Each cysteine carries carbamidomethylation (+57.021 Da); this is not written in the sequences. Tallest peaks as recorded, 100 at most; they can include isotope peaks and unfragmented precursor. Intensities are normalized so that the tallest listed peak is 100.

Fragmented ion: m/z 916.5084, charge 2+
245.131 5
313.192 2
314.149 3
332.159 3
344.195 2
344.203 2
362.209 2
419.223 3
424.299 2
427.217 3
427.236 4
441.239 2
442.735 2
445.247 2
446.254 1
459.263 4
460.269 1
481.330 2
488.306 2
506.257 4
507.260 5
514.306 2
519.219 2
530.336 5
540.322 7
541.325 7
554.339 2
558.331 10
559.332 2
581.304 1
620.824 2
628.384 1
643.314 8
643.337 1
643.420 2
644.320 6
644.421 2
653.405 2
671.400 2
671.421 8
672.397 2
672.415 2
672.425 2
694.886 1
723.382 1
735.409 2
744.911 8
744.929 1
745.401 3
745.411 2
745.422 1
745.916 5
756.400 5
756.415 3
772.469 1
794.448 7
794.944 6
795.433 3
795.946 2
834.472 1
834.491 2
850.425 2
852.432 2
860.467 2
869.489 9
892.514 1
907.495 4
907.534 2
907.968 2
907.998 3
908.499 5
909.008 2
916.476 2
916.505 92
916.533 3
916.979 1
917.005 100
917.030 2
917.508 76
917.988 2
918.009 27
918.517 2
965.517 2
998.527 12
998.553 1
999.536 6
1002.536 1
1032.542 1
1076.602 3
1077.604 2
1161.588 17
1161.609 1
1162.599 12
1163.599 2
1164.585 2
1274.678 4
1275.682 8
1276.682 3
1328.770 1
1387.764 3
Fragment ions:
m/z 362.21: y3
m/z 419.22: y4
m/z 506.26: y5
m/z 643.31: y6
m/z 756.40: y7
m/z 869.49: y8
m/z 998.53: y9
m/z 1161.59: y10
m/z 581.30: y10(2+)
m/z 1274.68: y11
m/z 1387.76: y12
m/z 744.91: y13(2+)
m/z 794.45: y14(2+)
m/z 245.13: b2
m/z 344.20: b3
m/z 445.25: b4
m/z 558.33: b5
m/z 671.42: b6
m/z 834.47: b7
m/z 1076.60: b9
m/z 344.20: y3-H2O
m/z 427.24: b4-H2O
m/z 540.32: b5-H2O
m/z 653.41: b6-H2O
m/z 530.34: a5
m/z 643.42: a6
m/z 907.50: prec-H2O(2+)
m/z 916.51: prec(2+)
m/z 446.25: b4 isotope
m/z 559.33: b5 isotope
m/z 644.32: y6 isotope
m/z 672.43: b6 isotope
m/z 745.41: y13(2+) isotope
m/z 794.94: y14(2+) isotope
m/z 908.00: prec-H2O(2+) isotope
m/z 908.50: prec-H2O(2+) 2nd isotope
m/z 909.01: prec-H2O(2+) 3rd isotope
m/z 917.01: prec(2+) isotope
m/z 917.51: prec(2+) 2nd isotope
m/z 918.01: prec(2+) 3rd isotope
m/z 999.54: y9 isotope
m/z 1077.60: b9 isotope
m/z 1162.60: y10 isotope
m/z 1163.60: y10 2nd isotope
Peptide call: IMVTLLYELIHSGNTK (confidence 0.99)
Mods: none | Formula: C83H138N20O24S | Calculated monoisotopic mass: 1830.9914 Da | Precursor error: +5.9 ppm | Protein match: 3-ketoacyl-CoA thiolase (NEF87_001581, A0ABY6HP46) | Precursor neutral mass: 1831.002 Da

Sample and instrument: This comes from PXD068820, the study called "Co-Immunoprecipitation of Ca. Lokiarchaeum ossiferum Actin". Sample origin: Candidatus Lokiarchaeum ossiferum. The sample: material: formaldehyde-crosslinked cell lysate; treatment: IgG beads (control); extract: immunoprecipitation, on-bead digest. Enzyme: trypsin. Mass spectrometer: timsTOF HT.